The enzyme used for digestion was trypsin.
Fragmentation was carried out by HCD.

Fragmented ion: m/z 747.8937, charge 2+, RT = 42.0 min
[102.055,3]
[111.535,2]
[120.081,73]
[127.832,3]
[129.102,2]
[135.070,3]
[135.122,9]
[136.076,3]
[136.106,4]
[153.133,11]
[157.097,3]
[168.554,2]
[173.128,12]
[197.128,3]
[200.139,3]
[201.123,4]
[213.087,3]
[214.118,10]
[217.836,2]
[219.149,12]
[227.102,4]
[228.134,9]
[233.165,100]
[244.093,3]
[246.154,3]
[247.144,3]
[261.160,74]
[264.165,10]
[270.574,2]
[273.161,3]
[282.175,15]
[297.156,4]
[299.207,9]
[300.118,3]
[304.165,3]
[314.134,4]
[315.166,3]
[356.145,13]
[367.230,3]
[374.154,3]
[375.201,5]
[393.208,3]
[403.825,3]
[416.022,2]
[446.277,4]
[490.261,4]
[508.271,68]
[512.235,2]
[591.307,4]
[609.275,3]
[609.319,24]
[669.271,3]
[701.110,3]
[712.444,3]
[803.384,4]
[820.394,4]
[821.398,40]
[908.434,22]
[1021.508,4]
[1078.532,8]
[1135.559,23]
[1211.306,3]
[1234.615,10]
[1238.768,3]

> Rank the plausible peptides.
IFVGGLSPDTPEEK[+6.0201] (99%)

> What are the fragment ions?
102.055 = imm. E; 120.081 = imm. F; 129.102 = int(VG-CO); 135.122 = y1-H2O; 136.106 = y1-NH3; 153.133 = y1; 157.097 = int(VG); 173.128 = int(LS-CO); 201.123 = int(LS); 213.087 = int(PD); 214.118 = int(VGG); 219.149 = int(FV-CO); 227.102 = int(PE); 228.134 = int(GGL); 233.165 = a2; 247.144 = int(FV); 261.160 = b2; 264.165 = y2-H2O; 282.175 = y2; 300.118 = int(SPD); 304.165 = int(FVG); 314.134 = int(PDT); 315.166 = int(GGLS); 356.145 = int(PEE); 393.208 = y3-H2O; 490.261 = y4-H2O; 508.271 = y4; 591.307 = y5-H2O; 609.319 = y5; 669.271 = int(PDTPEE); 803.384 = y7-H2O; 821.398 = y7; 908.434 = y8; 1021.508 = y9; 1078.532 = y10; 1135.559 = y11; 1234.615 = y12

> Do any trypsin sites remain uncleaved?
No, none.